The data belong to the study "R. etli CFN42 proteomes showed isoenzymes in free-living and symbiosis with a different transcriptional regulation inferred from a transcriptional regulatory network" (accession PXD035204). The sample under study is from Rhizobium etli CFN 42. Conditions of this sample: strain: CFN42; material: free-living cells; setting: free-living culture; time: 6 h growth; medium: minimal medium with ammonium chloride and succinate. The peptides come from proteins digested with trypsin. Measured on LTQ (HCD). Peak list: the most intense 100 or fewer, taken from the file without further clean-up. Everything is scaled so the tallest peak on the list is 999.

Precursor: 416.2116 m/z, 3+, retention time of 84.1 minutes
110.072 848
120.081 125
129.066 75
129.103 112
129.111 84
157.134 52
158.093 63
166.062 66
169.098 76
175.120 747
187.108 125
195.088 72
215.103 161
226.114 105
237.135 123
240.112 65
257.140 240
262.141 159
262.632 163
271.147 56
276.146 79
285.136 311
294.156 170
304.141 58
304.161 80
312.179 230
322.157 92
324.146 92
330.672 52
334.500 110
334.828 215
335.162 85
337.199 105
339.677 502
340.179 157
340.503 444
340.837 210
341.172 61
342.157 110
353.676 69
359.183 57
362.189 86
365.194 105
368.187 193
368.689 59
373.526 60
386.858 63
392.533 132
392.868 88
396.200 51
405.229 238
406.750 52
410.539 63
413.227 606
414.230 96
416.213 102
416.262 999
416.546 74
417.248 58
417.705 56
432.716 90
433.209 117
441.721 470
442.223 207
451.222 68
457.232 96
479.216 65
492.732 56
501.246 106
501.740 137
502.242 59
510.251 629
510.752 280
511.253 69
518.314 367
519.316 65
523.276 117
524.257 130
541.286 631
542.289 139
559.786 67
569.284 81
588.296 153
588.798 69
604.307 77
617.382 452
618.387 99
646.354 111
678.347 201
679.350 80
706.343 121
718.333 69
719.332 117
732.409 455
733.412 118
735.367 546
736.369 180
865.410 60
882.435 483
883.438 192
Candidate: AGVHFGHQTHR
Confidence: 0.99
Competing matches: none close
Modifications: none; Chemical formula: C54H79N21O14; Calculated mass: 1245.6115 Da; Bond coverage: 10 of 10; Peptide ends: one end was not made by the enzyme
Ion assignments: H immonium = 110.072 | y1 = 175.120 | y4 = 541.286 | y8 2+ = 510.251 | y3 = 413.227 | y6 = 735.367 | y5 2+ = 339.677 | y7 = 882.435 | y7 2+ = 441.721 | y8 3+ = 340.503 | int HF = 285.136 | y8 2+ M+1 = 510.752 | int HF-CO = 257.140 | y2 = 312.179 | y8 3+ M+1 = 340.837 | y7 2+ M+1 = 442.223 | y5 = 678.347 | y6 2+ = 368.187 | y7 M+1 = 883.438 | y6 M+1 = 736.369 | int GVH = 294.156 | y4-NH3 2+ = 262.632 | y4-H2O 2+ = 262.141 | y5 2+ M+1 = 340.179 | y10 2+ = 588.296 | y4 M+1 = 542.289 | y8-NH3 2+ = 501.740 | y10 3+ = 392.533 | y4-NH3 = 524.257 | F immonium = 120.081 | int VH = 237.135 | b7 = 706.343 | y4-H2O = 523.276 | y7-NH3 2+ = 433.209 | int HFG = 342.157 | y8-H2O 2+ = 501.246 | b4 = 365.194 | a4 = 337.199 | p 3+ = 416.213 | y3 M+1 = 414.230 | y7-H2O 2+ = 432.716 | y10 3+ M+1 = 392.868 | b6 = 569.284 | y5 M+1 = 679.350 | b2 = 129.066 | p 3+ M+1 = 416.546 | int GH = 195.088 | b7 2+ = 353.676 | y8 2+ M+2 = 511.253 | y10 2+ M+1 = 588.798 | y9 2+ = 559.786 | int HFGH = 479.216 | y1-NH3 = 158.093 | p-NH3 3+ = 410.539 | y8 3+ M+2 = 341.172 | y7-NH3 = 865.410 | y9 3+ = 373.526 | y6 2+ M+1 = 368.689 | y8-NH3 2+ M+1 = 502.242 | y6-H2O 2+ = 359.183 | y4 2+ = 271.147 | y5-H2O 2+ = 330.672 | y3-NH3 = 396.200